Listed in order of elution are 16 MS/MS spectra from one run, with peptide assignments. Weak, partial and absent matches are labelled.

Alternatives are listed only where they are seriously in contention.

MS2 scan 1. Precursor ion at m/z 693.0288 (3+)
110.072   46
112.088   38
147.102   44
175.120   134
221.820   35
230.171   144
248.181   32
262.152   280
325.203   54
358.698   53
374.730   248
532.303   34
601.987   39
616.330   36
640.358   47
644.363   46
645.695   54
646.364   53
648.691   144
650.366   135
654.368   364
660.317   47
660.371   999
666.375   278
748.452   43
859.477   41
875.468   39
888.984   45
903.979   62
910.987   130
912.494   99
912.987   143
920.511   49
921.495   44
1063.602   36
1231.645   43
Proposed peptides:
1. (+229.16)-SRSSS(+79.97)VTSIDK(+229.16)ESR | 30%
2. (+229.16)-S(+79.97)RSSSVTSIDK(+229.16)ESR | 20%
3. (+229.16)-SRS(+79.97)SSVTSIDK(+229.16)ESR | 20%
4. (+229.16)-SRSS(+79.97)SVTSIDK(+229.16)ESR | 20%
Protein match: Syntaxin-binding protein 5 (Stxbp5, Q8K400); Observed mass: 2076.065 Da
Identified fragments, taking the likeliest candidate:
660.371  precursor-H3PO4+++
262.152  y2
374.730  y4++
230.171  tag ion
175.120  y1
358.698  b5-H3PO4++
1231.645  b10-H3PO4
748.452  y4
859.477  b12-H3PO4++
112.088  imm R-NH3
616.330  b10-H3PO4++
1063.602  y7
532.303  y7++

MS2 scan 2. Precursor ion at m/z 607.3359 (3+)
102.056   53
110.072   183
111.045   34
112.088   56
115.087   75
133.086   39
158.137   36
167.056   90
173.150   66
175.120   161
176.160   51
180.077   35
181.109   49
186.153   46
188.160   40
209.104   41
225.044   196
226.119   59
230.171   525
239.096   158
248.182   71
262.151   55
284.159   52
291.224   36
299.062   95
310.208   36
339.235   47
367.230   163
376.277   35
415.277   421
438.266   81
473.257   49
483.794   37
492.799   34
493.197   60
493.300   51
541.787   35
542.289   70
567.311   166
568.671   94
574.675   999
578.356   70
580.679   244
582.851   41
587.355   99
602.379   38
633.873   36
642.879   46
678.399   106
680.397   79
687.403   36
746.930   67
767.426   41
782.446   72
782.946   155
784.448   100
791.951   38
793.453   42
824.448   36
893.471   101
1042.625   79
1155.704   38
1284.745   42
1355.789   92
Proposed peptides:
1. (+229.16)-HAELSGS(+79.97)PLK(+229.16)SR | 99%
Theoretical neutral mass: 1818.9759 Da; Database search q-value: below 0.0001; Protein match: Metastasis-associated protein MTA3 (Mta3, Q924K8); Observed mass: 1818.986 Da
Identified fragments:
574.675  precursor-H3PO4+++
230.171  tag ion
415.277  y5++
110.072  imm H
567.311  b3
367.230  b1
175.120  y1
678.399  y11-H3PO4++
893.471  b7-H3PO4
1355.789  y11-H3PO4
438.266  b2
1042.625  y8-H3PO4
680.397  b4
578.356  y9-H3PO4++
112.088  imm R-NH3
262.151  y2
102.056  imm E
284.159  b3++
339.235  a1
642.879  y10-H3PO4++
1284.745  y10-H3PO4
767.426  b5
602.379  y3-NH3
1155.704  y9-H3PO4
824.448  b6
310.208  y3++

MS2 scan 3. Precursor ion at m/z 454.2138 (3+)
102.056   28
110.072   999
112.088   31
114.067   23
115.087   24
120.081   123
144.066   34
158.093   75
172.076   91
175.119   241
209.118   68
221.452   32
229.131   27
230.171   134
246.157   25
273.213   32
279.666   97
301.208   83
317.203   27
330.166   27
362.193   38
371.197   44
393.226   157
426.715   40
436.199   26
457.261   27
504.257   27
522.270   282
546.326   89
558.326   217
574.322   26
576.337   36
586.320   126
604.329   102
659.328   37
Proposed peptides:
1. (+229.16)-ASS(+79.97)FHEFAR | 55%
2. (+229.16)-AS(+79.97)SFHEFAR | 45%
Protein match: TBC1 domain family, member 22B (Tbc1d22b, Q80VE5); Observed mass: 1359.620 Da
Identified fragments, taking the likeliest candidate:
110.072  imm H
522.270  y4
175.119  y1
393.226  y3
230.171  tag ion
120.081  imm F
604.329  b4-H3PO4
301.208  b1
158.093  y1-NH3
371.197  b5-H3PO4++
659.328  y5
273.213  a1
112.088  imm R-NH3
102.056  imm E
229.131  y2-NH3
504.257  y4-H2O
330.166  y5++
457.261  b3-H3PO4
246.157  y2

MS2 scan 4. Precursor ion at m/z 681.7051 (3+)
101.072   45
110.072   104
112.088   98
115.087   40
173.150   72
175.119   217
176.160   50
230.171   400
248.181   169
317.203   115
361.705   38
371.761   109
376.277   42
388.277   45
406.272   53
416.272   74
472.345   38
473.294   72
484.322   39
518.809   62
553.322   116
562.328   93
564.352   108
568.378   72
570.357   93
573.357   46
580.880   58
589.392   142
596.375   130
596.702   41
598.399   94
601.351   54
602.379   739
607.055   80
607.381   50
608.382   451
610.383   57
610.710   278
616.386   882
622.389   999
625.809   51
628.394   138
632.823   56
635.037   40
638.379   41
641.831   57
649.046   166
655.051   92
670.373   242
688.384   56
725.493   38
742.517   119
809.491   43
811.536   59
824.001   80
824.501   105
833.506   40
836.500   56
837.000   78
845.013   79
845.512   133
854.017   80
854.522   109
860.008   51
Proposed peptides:
1. (+229.16)-SVGQS(+79.97)PLRS(+79.97)PLK(+229.16)R | 99%
Theoretical neutral mass: 2042.0845 Da; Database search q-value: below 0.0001; Protein match: Bridge-like lipid transfer protein family member 1 (Bltp1, A2AAE1); Observed mass: 2042.093 Da
Identified fragments:
230.171  tag ion
670.373  b5-H3PO4
175.119  y1
649.046  precursor-H3PO4+++
589.392  y8-H3PO4++
742.517  y4
317.203  b1
371.761  y4++
112.088  imm R-NH3
416.272  b2
473.294  b3
518.809  b8-H3PO4++
811.536  y5-H3PO4
601.351  b4
406.272  y5-H3PO4++
573.357  a4
388.277  a2
101.072  imm Q
638.379  y8++
484.322  y6-H3PO4++
725.493  y4-NH3

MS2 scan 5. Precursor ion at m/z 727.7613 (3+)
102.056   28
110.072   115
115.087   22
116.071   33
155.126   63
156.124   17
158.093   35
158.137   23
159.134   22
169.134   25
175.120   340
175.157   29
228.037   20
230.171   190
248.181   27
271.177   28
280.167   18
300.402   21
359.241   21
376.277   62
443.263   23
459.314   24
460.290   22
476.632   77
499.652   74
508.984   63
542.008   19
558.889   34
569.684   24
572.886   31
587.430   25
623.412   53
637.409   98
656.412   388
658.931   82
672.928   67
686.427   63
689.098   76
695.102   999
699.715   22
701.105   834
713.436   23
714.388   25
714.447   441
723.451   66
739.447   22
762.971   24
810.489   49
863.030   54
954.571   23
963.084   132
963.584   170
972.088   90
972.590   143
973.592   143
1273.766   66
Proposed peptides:
1. (+229.16)-K(+229.16)K(+229.16)AEEAT(+79.97)PVTALR | 99%
Theoretical neutral mass: 2180.2539 Da; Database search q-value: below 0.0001; Observed mass: 2180.262 Da
Identified fragments:
695.102  precursor-H3PO4+++
714.447  b7-H3PO4++
656.412  y6
175.120  y1
230.171  tag ion
637.409  b5++
672.928  b6++
863.030  b10-H3PO4++
810.489  y8-H3PO4
158.093  y1-NH3
572.886  b4++
271.177  y2-NH3
102.056  imm E
587.430  b1
762.971  b8-H3PO4++
443.263  y4-NH3
460.290  y4
739.447  y7-H3PO4
359.241  y3

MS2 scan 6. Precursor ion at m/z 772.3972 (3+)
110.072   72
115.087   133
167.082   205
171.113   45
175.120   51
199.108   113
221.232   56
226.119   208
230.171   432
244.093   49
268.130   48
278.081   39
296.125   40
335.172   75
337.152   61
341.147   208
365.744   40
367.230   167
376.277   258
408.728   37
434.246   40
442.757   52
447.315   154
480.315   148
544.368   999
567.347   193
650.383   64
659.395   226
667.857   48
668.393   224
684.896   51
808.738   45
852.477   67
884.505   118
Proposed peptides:
1. (+229.16)-HLSTPSSVS(+79.97)PEPQDPAK(+229.16) | 70%
2. (+229.16)-HLSTPSS(+79.97)VSPEPQDPAK(+229.16) | 25%
Protein match: Rho guanine nucleotide exchange factor 12 (Arhgef12, Q8R4H2); Observed mass: 2314.170 Da
Identified fragments, taking the likeliest candidate:
544.368  y3
230.171  tag ion
376.277  y1
659.395  y4
668.393  b4
226.119  PQ internal
341.147  PQD internal
567.347  b3
367.230  b1
447.315  y2
480.315  b2
884.505  y6
199.108  TP internal
110.072  imm H
852.477  b6
650.383  b4-H2O
442.757  y6++
244.093  QD internal
171.113  TP-CO internal
434.246  y6-NH3++

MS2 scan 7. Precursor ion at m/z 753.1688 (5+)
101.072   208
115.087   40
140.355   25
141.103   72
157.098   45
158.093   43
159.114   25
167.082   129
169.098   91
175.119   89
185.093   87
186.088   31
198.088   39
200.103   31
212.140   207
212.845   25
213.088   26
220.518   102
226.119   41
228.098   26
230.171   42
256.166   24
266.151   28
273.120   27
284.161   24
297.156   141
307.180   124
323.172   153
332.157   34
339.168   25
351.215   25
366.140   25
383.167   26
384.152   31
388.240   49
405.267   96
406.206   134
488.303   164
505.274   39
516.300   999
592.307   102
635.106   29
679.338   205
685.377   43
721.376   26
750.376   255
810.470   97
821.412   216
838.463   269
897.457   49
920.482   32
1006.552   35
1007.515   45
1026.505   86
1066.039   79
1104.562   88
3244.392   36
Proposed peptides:
1. (+229.16)-TGQPPQPAQSGQQPPRPPAS(+79.97)PDEPSVAASSVGSSR | 70%
2. (+229.16)-TGQPPQPAQS(+79.97)GQQPPRPPASPDEPSVAASSVGSSR | 20%
Protein match: Microtubule cross-linking factor 2 (Mtcl2, E1U8D0); Observed mass: 3760.808 Da
Identified fragments, taking the likeliest candidate:
516.300  b3
838.463  b6
750.376  y8
821.412  y9
101.072  imm Q
679.338  y7
488.303  a3
323.172  QPP internal
297.156  QPA internal
406.206  y4
167.082  PS-H2O internal
592.307  y6
810.470  a6
169.098  PA internal
175.119  y1
1104.562  y12
185.093  PS internal
141.103  PA-CO internal
388.240  b2
1007.515  y11
157.098  VG internal
158.093  y1-NH3
230.171  tag ion
226.119  QP internal
505.274  y5
1006.552  b8
332.157  y3-NH3
920.482  y10
186.088  GQ internal
200.103  AQ internal
266.151  PPA internal
273.120  QSG internal
213.088  PD internal
351.215  PPR internal
284.161  PSV internal

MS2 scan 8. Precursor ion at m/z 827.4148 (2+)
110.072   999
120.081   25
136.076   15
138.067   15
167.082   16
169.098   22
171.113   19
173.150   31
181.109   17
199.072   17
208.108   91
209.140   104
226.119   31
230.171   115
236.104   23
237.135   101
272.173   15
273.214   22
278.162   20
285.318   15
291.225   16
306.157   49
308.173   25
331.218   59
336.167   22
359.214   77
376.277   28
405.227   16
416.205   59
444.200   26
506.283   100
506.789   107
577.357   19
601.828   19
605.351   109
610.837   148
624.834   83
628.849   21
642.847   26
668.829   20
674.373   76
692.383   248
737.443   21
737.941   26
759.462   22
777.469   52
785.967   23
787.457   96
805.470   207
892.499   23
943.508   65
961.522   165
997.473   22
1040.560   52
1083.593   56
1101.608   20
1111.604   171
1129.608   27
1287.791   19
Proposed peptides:
1. (+229.16)-EFVSISS(+79.97)PAHVAT | 80%
2. (+229.16)-EFVSISSPAHVAT(+79.97) | 15%
Protein match: E3 ubiquitin-protein ligase CBL (Cbl, P22682); Observed mass: 1652.815 Da
Identified fragments, taking the likeliest candidate:
110.072  imm H
692.383  b4
805.470  b5
961.522  b7-H3PO4
230.171  tag ion
605.351  b3
209.140  HV-CO internal
237.135  HV internal
506.283  b2
787.457  b5-H2O
359.214  b1
674.373  b4-H2O
331.218  a1
777.469  a5
306.157  PAH internal
1129.608  b9-H3PO4
120.081  imm F
308.173  AHV internal
892.499  b6
169.098  PA internal
171.113  VA internal
577.357  a3
405.227  PAHV internal

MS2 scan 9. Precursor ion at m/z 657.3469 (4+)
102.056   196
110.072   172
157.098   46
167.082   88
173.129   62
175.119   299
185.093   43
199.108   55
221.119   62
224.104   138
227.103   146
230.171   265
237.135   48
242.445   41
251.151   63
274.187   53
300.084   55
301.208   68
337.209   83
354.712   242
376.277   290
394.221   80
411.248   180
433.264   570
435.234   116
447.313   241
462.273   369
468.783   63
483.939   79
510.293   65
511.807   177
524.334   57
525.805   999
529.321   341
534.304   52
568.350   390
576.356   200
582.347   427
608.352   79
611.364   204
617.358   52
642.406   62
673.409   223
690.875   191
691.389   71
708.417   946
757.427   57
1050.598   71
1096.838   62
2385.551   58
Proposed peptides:
1. (+229.16)-YK(+229.16)DANIM(+15.99)S(+79.97)PGSSLPSLHVR | 35%
2. (+229.16)-YK(+229.16)DANIM(+15.99)SPGSS(+79.97)LPSLHVR | 35%
3. (+229.16)-YK(+229.16)DANIM(+15.99)SPGS(+79.97)SLPSLHVR | 25%
Protein match: Adenomatous polyposis coli protein (Apc, Q61315); Observed mass: 2625.358 Da
Identified fragments, taking the likeliest candidate:
525.805  b5++
708.417  y6
433.264  b3++
582.347  b6++
175.119  y1
230.171  tag ion
354.712  y6++
611.364  y5
411.248  y3
110.072  imm H
435.234  PSLH internal
167.082  PS-H2O internal
394.221  y3-NH3
691.389  y6-NH3
1050.598  b5
468.783  b4++
251.151  LH internal
524.334  y4
274.187  y2
534.304  PSLHV internal
237.135  HV internal
157.098  PS-CO internal
185.093  PS internal

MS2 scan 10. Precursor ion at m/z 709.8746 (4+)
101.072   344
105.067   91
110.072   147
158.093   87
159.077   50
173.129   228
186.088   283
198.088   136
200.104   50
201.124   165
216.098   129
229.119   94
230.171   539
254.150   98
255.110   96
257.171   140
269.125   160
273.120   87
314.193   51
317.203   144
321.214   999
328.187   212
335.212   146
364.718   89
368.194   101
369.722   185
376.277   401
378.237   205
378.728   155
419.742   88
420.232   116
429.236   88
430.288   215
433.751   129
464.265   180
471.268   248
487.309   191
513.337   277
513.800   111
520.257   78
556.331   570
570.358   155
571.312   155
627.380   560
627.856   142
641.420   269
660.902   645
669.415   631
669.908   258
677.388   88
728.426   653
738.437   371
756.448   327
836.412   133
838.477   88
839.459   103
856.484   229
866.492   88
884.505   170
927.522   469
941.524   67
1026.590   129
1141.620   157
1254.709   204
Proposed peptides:
1. (+229.16)-SLGS(+79.97)LSQGSANATVLDVAQTGGHK(+229.16) | 99%
Theoretical neutral mass: 2835.4533 Da; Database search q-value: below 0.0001; Protein match: Rap guanine nucleotide exchange factor 2 (Rapgef2, Q8CHG7); Observed mass: 2835.469 Da
Identified fragments:
728.426  y5
669.415  b5-H3PO4
556.331  b4-H3PO4
627.380  y4
230.171  tag ion
927.522  y7
376.277  y1
101.072  imm Q
756.448  b6-H3PO4
186.088  QG internal
513.337  y2
856.484  y6
173.129  LS-CO internal
430.288  b2
328.187  VLD internal
1254.709  y10
487.309  b3
464.265  y7++
884.505  b7-H3PO4
201.124  LS internal
1141.620  y9
571.312  y9++
570.358  y3
110.072  imm H
317.203  b1
627.856  y10++
257.171  y2++
198.088  SQ-H2O internal
836.412  b6-H2O
216.098  SQ internal
1026.590  y8
420.232  y6-NH3++
513.800  y8++
839.459  y6-NH3
255.110  SQG-H2O internal
229.119  LD internal
364.718  y5++
419.742  y6-H2O++
677.388  y11++
429.236  TVLD internal
838.477  y6-H2O
158.093  QG-CO internal
273.120  SQG internal
941.524  b8-H3PO4
314.193  y4++
200.104  AQ internal
159.077  SA internal

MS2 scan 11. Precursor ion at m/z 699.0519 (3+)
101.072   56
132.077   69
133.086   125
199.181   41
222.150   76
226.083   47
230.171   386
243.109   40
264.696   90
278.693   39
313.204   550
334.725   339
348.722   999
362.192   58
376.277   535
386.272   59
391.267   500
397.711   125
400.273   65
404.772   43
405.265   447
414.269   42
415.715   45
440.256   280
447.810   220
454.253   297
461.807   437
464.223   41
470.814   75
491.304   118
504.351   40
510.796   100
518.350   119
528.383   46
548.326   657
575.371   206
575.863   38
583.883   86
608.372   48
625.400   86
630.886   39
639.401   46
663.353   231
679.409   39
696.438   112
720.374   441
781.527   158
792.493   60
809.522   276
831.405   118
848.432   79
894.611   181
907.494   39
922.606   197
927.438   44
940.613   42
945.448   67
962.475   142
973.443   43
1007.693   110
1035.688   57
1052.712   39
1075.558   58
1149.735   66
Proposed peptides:
1. (+229.16)-RGIS(+79.97)ALLLNQGNGDK(+229.16) at M+1 | 90%
Theoretical neutral mass: 2093.1400 Da; Observed mass: 2094.134 Da (M+1 peak)
Identified fragments:
348.722  b5-H3PO4++
548.326  y3
313.204  b4-H3PO4++
376.277  y1
405.265  b6-H3PO4++
461.807  b7-H3PO4++
230.171  tag ion
454.253  b6++
809.522  b6-H3PO4
575.371  b9-H3PO4++
922.606  b7-H3PO4
397.711  b5++
518.350  b8-H3PO4++
491.304  y2
696.438  b5-H3PO4
510.796  b7++
625.400  b4-H3PO4
222.150  b2++
1149.735  b9-H3PO4
386.272  b1
362.192  b4++
1035.688  b8-H3PO4
101.072  imm Q
528.383  a3
639.401  b10-H3PO4++
415.715  y6-NH3++
243.109  NQ internal
278.693  b3++
907.494  b6

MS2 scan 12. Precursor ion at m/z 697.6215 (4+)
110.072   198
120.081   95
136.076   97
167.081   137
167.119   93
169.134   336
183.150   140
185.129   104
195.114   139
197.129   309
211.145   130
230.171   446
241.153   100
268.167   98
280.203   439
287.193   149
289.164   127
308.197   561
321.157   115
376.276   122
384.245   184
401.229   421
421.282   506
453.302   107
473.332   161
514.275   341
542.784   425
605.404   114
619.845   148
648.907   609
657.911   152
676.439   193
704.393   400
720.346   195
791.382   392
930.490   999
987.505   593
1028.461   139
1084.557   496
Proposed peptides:
1. (+229.16)-GPPPGS(+79.97)PEPPILLAAPPVASAC(+57.02)LGGR | 90%
Theoretical neutral mass: 2786.4393 Da; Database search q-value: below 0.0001; Protein match: Microtubule cross-linking factor 1 (Mtcl1, Q3UHU5); Observed mass: 2786.457 Da
Identified fragments:
930.490  b8-H3PO4
987.505  y10
308.197  PPI internal
421.282  PPIL internal
1084.557  y11
230.171  tag ion
542.784  y11++
704.393  b6-H3PO4
791.382  y8
169.134  PV-CO internal
197.129  PV internal
720.346  y7
384.245  b2
287.193  b1
183.150  PI-CO internal
1028.461  b8
195.114  PP internal
211.145  PI internal
289.164  y3
605.404  PPILLA internal
453.302  a3
185.129  LA internal
268.167  PVA internal
167.119  PP-CO internal

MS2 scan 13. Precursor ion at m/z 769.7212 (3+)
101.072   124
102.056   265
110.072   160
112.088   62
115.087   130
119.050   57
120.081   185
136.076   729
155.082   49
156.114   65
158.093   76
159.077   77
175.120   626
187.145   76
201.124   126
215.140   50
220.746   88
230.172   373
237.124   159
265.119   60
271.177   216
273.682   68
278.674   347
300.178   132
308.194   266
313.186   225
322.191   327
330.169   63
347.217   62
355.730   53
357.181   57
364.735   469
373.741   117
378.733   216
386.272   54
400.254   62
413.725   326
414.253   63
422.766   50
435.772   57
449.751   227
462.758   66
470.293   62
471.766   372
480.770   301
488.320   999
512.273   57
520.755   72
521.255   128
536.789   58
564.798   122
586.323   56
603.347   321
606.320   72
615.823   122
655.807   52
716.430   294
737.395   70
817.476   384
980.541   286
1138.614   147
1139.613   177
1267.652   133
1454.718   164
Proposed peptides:
1. (+229.16)-RTS(+79.97)SIADEGTYTLDSILR | 85%
2. (+229.16)-RTSS(+79.97)IADEGTYTLDSILR | 10%
3. (+229.16)-RT(+79.97)SSIADEGTYTLDSILR | 5%
Theoretical neutral mass: 2306.1358 Da; Protein match: Unconventional myosin-Va (Myo5a, Q99104); Observed mass: 2306.142 Da
Identified fragments, taking the likeliest candidate:
488.320  y4
136.076  imm Y
175.120  y1
817.476  y7
230.172  tag ion
471.766  b7-H3PO4++
278.674  b3-H3PO4++
322.191  b4-H3PO4++
603.347  y5
716.430  y6
980.541  y8
102.056  imm E
378.733  b5-H3PO4++
271.177  y2-NH3
1139.613  y10 M+1
237.124  TY-CO internal
1138.614  y10
1267.652  y11
201.124  SI internal
564.798  b9-H3PO4++
159.077  GT internal
187.145  TL-CO internal
158.093  y1-NH3
520.755  b7++
330.169  TLD internal
414.253  b6-H3PO4++
112.088  imm R-NH3
470.293  b2-NH3
265.119  TY internal
586.323  y5-NH3
386.272  b1
215.140  TL internal

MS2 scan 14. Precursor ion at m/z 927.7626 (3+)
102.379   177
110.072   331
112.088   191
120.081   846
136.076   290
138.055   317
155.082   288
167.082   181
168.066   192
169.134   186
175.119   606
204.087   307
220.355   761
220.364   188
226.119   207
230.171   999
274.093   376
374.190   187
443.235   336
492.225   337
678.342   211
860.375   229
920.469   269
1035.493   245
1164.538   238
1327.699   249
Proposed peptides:
1. (+229.16)-SRS(+79.97)EVDLSESFAEDLEDTSSIR | 55%
2. (+229.16)-S(+79.97)RSEVDLSESFAEDLEDTSSIR | 35%
Protein match: Synaptotagmin-like protein 5 (Sytl5, Q80T23); Observed mass: 2780.266 Da
Identified fragments, taking the likeliest candidate:
230.171  tag ion
120.081  imm F
175.119  y1
492.225  b6++
443.235  b6-H3PO4++
920.469  y8
1035.493  y9
1164.538  y10
678.342  y6
112.088  imm R-NH3

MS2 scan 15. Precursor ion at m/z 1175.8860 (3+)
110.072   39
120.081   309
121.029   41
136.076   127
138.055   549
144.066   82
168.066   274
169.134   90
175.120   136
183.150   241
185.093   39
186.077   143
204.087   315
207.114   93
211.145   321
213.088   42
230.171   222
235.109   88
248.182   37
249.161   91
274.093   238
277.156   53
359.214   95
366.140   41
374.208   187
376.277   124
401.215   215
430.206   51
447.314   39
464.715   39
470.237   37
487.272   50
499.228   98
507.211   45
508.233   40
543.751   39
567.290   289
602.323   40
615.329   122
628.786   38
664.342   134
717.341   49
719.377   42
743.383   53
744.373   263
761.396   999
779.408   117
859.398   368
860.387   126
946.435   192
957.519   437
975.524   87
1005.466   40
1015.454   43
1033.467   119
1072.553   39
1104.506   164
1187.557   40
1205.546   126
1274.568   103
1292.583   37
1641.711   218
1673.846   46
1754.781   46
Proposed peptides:
1. (+229.16)-EQQEDSSATSFSDLPLYLDDPVPPPS(+79.97)PER | 99%
Theoretical neutral mass: 3524.6075 Da; Protein match: IQ motif and SEC7 domain-containing protein 2 (Iqsec2, Q5DU25); Observed mass: 3524.636 Da
Identified fragments:
761.396  y7-H3PO4
957.519  y9-H3PO4
859.398  b5
211.145  LP internal
120.081  imm F
567.290  y5-H3PO4
744.373  b4
183.150  LP-CO internal
230.171  tag ion
1641.711  b13
401.215  y3
946.435  b6
374.208  PLY internal
1104.506  b8
175.120  y1
664.342  y6-H3PO4
136.076  imm Y
1205.546  b9
615.329  b3
1033.467  b7
1274.568  b10-H2O
359.214  b1
207.114  SF-CO internal
249.161  LY-CO internal
235.109  SF internal
277.156  LY internal
487.272  b2
717.341  PLYLDD internal
1754.781  b14
1673.846  y15-H3PO4
507.211  YLDD internal
1015.454  b7-H2O
213.088  DP internal
1005.466  a7
602.323  PLYLD internal
1072.553  y10-H3PO4
185.093  DP-CO internal
1292.583  b10

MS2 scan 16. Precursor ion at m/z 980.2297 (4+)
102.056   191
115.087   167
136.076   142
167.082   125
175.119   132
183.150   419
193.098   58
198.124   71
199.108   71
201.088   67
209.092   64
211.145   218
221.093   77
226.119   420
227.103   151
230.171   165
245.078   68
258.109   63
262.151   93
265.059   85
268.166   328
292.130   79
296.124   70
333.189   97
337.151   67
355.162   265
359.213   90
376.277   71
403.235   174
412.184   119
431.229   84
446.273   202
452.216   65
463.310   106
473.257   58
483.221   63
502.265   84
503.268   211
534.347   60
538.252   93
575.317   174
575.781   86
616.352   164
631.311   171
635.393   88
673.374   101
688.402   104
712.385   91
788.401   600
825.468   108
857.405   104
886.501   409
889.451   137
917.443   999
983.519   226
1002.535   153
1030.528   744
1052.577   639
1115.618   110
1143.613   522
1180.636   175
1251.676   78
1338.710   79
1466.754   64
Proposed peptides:
1. (+229.16)-EGSLGDELLPLGYAEPEPQEGASAGAPS(+79.97)PTLELASR | 99%
Theoretical neutral mass: 3916.8822 Da; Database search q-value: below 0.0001; Protein match: BTB/POZ domain-containing protein KCTD12 (Kctd12, Q6WVG3); Observed mass: 3916.890 Da
Identified fragments:
917.443  b7
1030.528  b8
1052.577  y10-H3PO4
788.401  b6
1143.613  b9
226.119  PQ internal
183.150  LP-CO internal
886.501  y8
268.166  PLG internal
355.162  EPQ internal
211.145  LP internal
503.268  b3
446.273  y4
102.056  imm E
1180.636  y12-H3PO4
575.317  y5
631.311  PLGYAE internal
230.171  tag ion
616.352  b4
1002.535  a8
227.103  EP internal
136.076  imm Y
889.451  a7
175.119  y1
412.184  PQEG internal
1115.618  a9
688.402  y6
673.374  b5
333.189  y3
262.151  y2
359.213  b1
575.781  y10++
265.059  PS(+79.97) internal
431.229  PLGY internal
502.265  PLGYA internal
1338.710  y14-H3PO4
292.130  GYA internal
1251.676  y13-H3PO4
221.093  GY internal
198.124  PQ-CO internal
199.108  PT internal
245.078  DE internal
201.088  AE internal
337.151  EPQ-H2O internal
452.216  PEPQ internal
209.092  EP-H2O internal
1466.754  y16-H3PO4
258.109  QE internal
483.221  PQEGA internal
193.098  GY-CO internal

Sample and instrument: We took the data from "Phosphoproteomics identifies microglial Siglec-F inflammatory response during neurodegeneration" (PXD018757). Sample organism: Mus musculus. Sample conditions: method: TMT labelled, phosphopeptide enrichment, LC-MS/MS. Protease used: trypsin. Fragmentation = HCD.